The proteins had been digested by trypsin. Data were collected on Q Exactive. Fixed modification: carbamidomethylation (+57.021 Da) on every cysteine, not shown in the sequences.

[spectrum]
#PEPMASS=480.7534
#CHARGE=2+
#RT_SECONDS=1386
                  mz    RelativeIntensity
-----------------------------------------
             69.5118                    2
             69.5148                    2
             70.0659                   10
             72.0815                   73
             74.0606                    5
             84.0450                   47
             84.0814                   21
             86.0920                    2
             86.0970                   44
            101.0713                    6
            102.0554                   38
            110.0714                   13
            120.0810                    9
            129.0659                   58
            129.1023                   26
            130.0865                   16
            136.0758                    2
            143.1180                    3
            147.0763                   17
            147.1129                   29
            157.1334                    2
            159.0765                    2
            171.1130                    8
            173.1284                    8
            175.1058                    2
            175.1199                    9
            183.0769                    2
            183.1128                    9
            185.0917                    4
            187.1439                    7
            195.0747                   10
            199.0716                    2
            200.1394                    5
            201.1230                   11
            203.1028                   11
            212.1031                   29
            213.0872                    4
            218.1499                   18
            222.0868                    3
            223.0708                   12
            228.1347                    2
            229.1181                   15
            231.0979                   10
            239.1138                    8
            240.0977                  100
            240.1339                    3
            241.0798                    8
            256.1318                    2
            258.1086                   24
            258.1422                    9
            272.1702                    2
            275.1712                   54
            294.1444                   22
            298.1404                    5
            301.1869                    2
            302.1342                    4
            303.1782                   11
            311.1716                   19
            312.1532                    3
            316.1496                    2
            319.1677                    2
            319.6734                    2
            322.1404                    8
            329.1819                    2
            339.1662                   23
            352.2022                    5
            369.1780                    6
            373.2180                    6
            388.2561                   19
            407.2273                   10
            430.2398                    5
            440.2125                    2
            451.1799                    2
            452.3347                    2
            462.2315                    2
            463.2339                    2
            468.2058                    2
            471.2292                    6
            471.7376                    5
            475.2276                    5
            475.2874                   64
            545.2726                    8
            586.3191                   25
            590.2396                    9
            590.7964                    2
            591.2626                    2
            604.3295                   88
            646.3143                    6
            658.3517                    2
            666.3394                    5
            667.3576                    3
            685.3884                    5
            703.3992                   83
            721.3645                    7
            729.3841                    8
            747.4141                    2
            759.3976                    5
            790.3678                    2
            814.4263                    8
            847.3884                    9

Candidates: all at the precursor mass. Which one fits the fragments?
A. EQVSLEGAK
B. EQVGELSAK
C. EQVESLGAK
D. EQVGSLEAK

Candidate C, EQVESLGAK. Series b and y, matched ions: 7 for A, 6 for B, 9 for C and 6 for D.

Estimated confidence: firm, 99%
Labelled peaks:
72.08 → imm(V)
84.05 → imm(E-H2O)
84.08 → imm(K-NH3)
86.10 → imm(L/I)
101.07 → imm(Q)
102.06 → a_1
129.07 → GA internal
129.10 → y_1-H2O
130.09 → y_1-NH3
143.12 → LG-CO internal
147.11 → y_1
171.11 → LG internal
200.14 → y_2-H2O
201.12 → y_2-NH3
218.15 → y_2
228.13 → QV internal
229.12 → VE internal
240.10 → b_2-H2O
241.08 → b_2-NH3
258.11 → b_2
258.14 → y_3-NH3
275.17 → y_3
298.14 → VES-H2O internal
316.15 → VES internal
329.18 → a_3
339.17 → b_3-H2O
352.20 → y_7^2
388.26 → y_4
407.23 → y_8-H2O^2
468.21 → b_4-H2O
475.29 → y_5
586.32 → y_6-H2O
604.33 → y_6
685.39 → y_7-H2O
703.40 → y_7
814.43 → y_8-NH3
Apparently also in the isolation window: TEALDASPR, charge 2, m/z 480.24; its peaks: y_1 175.12, b_2 231.10, y_2 272.17, b_3 302.13, y_4 430.24, y_6 658.35, y_7 729.38